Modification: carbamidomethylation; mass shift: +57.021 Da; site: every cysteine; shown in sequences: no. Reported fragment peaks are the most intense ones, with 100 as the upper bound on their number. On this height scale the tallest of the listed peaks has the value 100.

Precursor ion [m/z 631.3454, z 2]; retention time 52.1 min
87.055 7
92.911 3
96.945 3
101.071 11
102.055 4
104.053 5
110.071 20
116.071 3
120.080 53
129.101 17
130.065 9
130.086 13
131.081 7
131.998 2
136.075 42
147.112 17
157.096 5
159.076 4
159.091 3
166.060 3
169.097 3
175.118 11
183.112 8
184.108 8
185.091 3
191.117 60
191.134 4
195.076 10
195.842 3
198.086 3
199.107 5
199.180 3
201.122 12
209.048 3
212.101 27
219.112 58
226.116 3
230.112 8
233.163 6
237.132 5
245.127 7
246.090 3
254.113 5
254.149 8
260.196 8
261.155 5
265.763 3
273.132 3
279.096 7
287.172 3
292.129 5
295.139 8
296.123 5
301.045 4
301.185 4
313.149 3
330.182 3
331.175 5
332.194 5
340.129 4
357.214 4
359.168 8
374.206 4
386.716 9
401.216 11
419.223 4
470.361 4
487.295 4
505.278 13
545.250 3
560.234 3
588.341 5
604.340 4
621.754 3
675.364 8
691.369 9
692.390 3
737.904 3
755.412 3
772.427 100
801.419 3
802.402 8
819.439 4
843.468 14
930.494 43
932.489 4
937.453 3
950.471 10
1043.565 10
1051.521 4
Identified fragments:
| m/z | ion |
|---|---|
| 175.118 | y1 |
| 487.295 | y4 |
| 588.341 | y5 |
| 772.427 | y7 |
| 386.716 | y7++ |
| 843.468 | y8 |
| 930.494 | y9 |
| 219.112 | b2 |
| 332.194 | b3 |
| 419.223 | b4 |
| 401.216 | b4-H2O |
| 191.117 | a2 |
| 131.081 | int SA-CO |
| 157.096 | int PS-CO |
| 159.076 | int SA |
| 169.097 | int AP |
| 183.112 | int LS-H2O |
| 185.091 | int PS |
| 201.122 | int LS |
| 233.163 | int FL-CO |
| 261.155 | int FL |
| 101.071 | immonium Q |
| 120.080 | immonium F |
Leading candidate: AFLSAPSTLAQR (secure)
Modifications: none
Monoisotopic mass: 1260.6826 Da
Cleavages seen: 7 of 11
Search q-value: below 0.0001
Measured neutral mass: 1260.676 Da
Probably mixed in: NPTMQSVMNLK (2+, m/z 631.81): y1 147.112, b2 212.101, y2 260.196, b3 313.149, y4 505.278, y5 604.340, y7 819.439, y8 950.471, y9 1051.521

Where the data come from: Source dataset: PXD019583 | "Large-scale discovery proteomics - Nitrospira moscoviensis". In terms of species, the sample is from Nitrospira moscoviensis. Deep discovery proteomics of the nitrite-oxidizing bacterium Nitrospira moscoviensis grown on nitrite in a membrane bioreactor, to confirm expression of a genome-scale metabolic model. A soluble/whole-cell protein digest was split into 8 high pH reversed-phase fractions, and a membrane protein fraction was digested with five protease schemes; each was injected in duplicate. Sample conditions: run type: fraction series; strain: M-1; genome: NZ_CP011801.1; material: cells; medium: NOB mineral salts medium with nitrite; setting: membrane bioreactor, steady state; extract: soluble protein fraction, high pH reversed-phase fractionated; fraction: high pH fraction 6. Digestion protease: trypsin. The instrument was Q Exactive.